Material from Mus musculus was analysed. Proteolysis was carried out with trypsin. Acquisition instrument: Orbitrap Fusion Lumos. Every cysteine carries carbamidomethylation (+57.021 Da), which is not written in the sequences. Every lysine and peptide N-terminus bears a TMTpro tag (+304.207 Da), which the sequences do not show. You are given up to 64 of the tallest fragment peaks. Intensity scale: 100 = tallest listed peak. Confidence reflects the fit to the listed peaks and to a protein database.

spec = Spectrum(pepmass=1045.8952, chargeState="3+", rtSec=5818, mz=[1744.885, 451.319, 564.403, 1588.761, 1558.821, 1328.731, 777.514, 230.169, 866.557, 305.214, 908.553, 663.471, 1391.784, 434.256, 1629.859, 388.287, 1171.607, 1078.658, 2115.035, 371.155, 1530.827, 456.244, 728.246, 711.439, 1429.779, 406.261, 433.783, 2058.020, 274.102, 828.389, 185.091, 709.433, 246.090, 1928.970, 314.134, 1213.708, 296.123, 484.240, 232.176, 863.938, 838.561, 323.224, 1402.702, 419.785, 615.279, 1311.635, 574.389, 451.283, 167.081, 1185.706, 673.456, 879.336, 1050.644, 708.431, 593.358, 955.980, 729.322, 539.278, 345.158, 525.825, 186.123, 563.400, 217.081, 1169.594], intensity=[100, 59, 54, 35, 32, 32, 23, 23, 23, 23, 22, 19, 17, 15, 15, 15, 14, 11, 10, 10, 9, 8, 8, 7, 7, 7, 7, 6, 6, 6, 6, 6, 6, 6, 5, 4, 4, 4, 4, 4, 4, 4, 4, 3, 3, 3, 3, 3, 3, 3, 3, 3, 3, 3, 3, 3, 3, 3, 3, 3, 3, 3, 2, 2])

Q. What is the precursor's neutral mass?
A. That works out to 3134.664 Da: (m/z − 1.00728) × 3.

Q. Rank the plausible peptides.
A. EKPSYDTEADPSEGLMNVLK - very high, 99%

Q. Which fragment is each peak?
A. 1744.885 [b10+]; 451.319 [y1+]; 564.403 [y2+]; 1558.821 [b8+]; 1328.731 [b6+]; 777.514 [y4+]; 866.557 [b2+]; 305.214 [whole tag]; 908.553 [y5+]; 663.471 [y3+]; 1391.784 [y10+]; 434.256 [b1+]; 1629.859 [b9+]; 1078.658 [y7+]; 2115.035 [b14+]; 371.155 [int. ADPS]; 1530.827 [a8+]; 1429.779 [b7+]; 406.261 [a1+]; 433.783 [b2++]; 2058.020 [b13+]; 274.102 [int. SEG]; 185.091 [int. PS]; 246.090 [int. MN]; 1928.970 [b12+]; 314.134 [int. PSE]; 1213.708 [b5+]; 296.123 [int. PSE-H2O]; 484.240 [int. PSEGL]; 863.938 [b10-H2O++]; 838.561 [a2+]; 615.279 [int. PSEGLM]; 167.081 [int. PS-H2O]; 1185.706 [a5+]; 1050.644 [b4+]; 955.980 [b12-H2O++]; 345.158 [int. MNV]; 525.825 [b4++]; 217.081 [int. DT]

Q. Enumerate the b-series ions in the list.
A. b1, b2, b4, b5, b6, b7, b8, b9, b10, b12, b13 and b14.

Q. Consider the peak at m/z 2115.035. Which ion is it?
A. At m/z 2115.035: b14+, corresponding to the first 14 residues (EKPSYDTEADPSEG), charge 1+.

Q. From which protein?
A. Calcyclin-binding protein (Cacybp, Q9CXW3), residues 178 to 197.

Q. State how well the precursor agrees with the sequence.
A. Error +0.3 ppm vs. calculated m/z 1045.8948.